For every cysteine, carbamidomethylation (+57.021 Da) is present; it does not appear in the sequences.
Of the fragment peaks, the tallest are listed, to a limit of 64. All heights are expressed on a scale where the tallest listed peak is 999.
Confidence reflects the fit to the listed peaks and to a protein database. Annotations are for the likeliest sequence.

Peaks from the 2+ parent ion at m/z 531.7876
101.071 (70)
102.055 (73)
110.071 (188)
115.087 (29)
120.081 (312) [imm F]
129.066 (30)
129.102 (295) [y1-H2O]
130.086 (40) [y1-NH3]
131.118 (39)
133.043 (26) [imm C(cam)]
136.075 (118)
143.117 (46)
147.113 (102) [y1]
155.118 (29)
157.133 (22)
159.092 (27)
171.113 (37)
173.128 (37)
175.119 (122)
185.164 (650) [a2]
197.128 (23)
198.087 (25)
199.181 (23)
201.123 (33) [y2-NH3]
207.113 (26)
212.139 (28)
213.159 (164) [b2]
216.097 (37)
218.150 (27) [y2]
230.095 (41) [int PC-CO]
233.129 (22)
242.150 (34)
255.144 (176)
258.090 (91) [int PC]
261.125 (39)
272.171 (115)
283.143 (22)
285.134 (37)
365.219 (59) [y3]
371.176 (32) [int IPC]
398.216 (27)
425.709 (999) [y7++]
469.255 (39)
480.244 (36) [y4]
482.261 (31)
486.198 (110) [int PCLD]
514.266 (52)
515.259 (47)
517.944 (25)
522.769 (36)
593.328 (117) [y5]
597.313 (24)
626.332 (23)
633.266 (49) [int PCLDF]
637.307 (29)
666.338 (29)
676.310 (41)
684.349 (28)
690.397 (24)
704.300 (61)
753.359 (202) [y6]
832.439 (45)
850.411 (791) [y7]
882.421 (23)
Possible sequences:
1. VIPCLDFAK, confident
Modified residues: only the fixed ones | Precursor error: +2.5 ppm | Precursor neutral mass: 1061.561 Da
Probable second peptide in the scan: HFLAQSFNTNEDTAEKLR [z=4] - 175.119 is y1; 285.134 is b2; 398.216 is b3; 469.255 is b4; 597.313 is b5; 684.349 is b6

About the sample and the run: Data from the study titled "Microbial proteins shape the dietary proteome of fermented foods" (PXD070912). Experimental condition: material: tempeh; extract: SDS lysate, S-Trap tryptic peptides. Digestion enzyme: trypsin. Acquisition details: instrument Orbitrap Exploris 480, fragmentation HCD.